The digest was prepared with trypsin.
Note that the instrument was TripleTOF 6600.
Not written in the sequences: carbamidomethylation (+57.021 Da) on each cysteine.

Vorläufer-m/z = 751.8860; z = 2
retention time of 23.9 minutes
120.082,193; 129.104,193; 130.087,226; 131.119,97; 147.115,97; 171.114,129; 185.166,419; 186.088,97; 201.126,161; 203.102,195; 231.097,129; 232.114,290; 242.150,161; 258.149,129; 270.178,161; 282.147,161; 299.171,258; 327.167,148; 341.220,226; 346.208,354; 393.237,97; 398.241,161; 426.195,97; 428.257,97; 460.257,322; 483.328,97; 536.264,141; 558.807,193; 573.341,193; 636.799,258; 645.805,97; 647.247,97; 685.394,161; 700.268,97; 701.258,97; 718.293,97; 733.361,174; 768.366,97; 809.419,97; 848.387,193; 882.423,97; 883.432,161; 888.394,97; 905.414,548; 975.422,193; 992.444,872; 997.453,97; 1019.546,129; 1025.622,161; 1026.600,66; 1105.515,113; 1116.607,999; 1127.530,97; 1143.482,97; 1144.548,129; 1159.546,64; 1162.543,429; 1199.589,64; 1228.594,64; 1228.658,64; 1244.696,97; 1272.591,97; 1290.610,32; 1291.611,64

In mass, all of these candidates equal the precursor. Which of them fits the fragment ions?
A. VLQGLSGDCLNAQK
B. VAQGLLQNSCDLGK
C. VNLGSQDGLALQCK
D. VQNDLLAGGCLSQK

Choice A, VLQGLSGDCLNAQK. Matches (b and y ions) = 15 for A, 3 for B, 1 for C and 2 for D.

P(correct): 0.99
Explained peaks: 130.087 = y1-NH3, 147.115 = y1, 171.114 = internal-GL, 185.166 = a2, 186.088 = internal-QG, 242.150 = internal-LQ, 258.149 = y2-NH3, 299.171 = internal-LQG, 341.220 = b3, 346.208 = y3, 398.241 = b4, 460.257 = y4, 573.341 = y5, 636.799 = y12-H2O²⁺, 645.805 = y12²⁺, 733.361 = y6, 848.387 = y7, 888.394 = y8-NH3, 905.414 = y8, 975.422 = y9-NH3, 992.444 = y9, 1105.515 = y10, 1144.548 = y11-H2O, 1162.543 = y11, 1228.594 = b12, 1272.591 = y12-H2O, 1290.610 = y12